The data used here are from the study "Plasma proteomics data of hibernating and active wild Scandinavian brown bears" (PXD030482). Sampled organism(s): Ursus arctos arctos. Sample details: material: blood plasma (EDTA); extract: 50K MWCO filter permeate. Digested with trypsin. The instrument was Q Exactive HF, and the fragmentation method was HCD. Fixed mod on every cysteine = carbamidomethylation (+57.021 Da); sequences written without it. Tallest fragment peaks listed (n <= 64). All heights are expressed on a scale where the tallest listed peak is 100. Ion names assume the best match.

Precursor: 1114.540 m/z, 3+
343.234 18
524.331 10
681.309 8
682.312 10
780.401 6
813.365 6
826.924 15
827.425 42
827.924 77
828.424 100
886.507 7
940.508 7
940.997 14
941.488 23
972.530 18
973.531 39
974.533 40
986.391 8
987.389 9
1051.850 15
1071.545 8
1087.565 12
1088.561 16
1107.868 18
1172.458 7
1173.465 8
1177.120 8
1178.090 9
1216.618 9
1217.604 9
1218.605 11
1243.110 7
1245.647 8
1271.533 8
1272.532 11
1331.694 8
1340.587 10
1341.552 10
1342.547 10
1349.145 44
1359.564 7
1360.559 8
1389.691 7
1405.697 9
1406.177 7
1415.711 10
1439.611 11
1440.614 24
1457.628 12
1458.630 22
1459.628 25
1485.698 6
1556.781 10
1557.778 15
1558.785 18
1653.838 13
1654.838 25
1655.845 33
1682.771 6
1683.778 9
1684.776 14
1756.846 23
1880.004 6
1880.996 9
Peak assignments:
* 343.234 = y3 +PVK
* 886.507 = y8
* 973.531 = y9 +S
* 1087.565 = y10 +N
* 1216.618 = y11 +E
* 1415.711 = y13 +AQ
* 1756.846 = y16 +PED
* 1071.545 = y19++ +EKK
* 1243.110 = y22++ +LDD
* 1349.145 = y24++ +PD
* 1405.697 = y25++ +L
* 1485.698 = y26++ +C
* 1440.614 = b13-NH3
* 974.533 = y9 iso1
Sequences that fit: {"GSVQCLPDLDDEKKPEDAQENSPVEAFPVK": "90%"}
PTMs: only the fixed ones | Formula: C143H225N37O53S | Precursor neutral mass: 3340.598 Da